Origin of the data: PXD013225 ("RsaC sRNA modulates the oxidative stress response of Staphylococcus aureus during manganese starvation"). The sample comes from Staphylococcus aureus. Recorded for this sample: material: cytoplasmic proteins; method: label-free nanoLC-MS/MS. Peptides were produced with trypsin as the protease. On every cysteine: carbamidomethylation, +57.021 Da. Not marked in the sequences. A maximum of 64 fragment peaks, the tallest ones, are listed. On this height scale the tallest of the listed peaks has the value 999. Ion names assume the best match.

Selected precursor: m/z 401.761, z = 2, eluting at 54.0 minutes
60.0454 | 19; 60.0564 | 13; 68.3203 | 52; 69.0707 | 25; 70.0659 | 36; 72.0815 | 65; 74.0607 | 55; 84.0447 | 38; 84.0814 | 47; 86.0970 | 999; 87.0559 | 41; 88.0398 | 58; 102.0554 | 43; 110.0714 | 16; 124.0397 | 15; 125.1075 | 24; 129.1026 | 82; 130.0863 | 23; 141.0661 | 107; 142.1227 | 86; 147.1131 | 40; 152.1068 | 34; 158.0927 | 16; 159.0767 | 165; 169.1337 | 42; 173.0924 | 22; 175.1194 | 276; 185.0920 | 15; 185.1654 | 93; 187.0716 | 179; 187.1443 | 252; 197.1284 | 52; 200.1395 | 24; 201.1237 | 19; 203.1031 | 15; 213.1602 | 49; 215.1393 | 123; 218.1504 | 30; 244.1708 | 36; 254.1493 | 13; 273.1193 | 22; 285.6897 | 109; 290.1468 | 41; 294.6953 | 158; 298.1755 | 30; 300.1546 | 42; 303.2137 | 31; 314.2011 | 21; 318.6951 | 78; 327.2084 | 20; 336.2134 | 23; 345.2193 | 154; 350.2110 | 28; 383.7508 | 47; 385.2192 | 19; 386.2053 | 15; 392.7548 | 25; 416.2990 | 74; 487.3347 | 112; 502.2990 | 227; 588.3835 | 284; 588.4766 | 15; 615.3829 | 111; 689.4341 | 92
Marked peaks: 175.12 (y1 +R), 303.21 (y2 +K), 416.30 (y3 +I), 487.33 (y4 +A), 244.17 (y4²⁺), 588.38 (y5 +T), 294.70 (y5²⁺), 689.43 (y6 +T), 345.22 (y6²⁺), 215.14 (b2 +LT), 158.09 (y1-NH3), 285.69 (y5-H2O²⁺), 336.21 (y6-H2O²⁺), 197.13 (b2-H2O), 298.18 (b3-H2O), 187.14 (a2), 392.75 (precursor-H2O²⁺), 173.09 (internal-TA), 185.09 (internal-TT-H2O), 203.10 (internal-TT), 74.06 (imm(T)), 84.08 (imm(K-NH3)), 86.10 (imm(L/I))
Peptide call: LTTAIKR
Estimated confidence: high
Next best: none
Modifications: none; Calculated mass: 801.5072 Da; Backbone bonds with an ion: 6 of 6; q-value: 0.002; Species: Staphylococcus aureus; Neutral mass: 801.507 Da; Specificity: one end was not made by the enzyme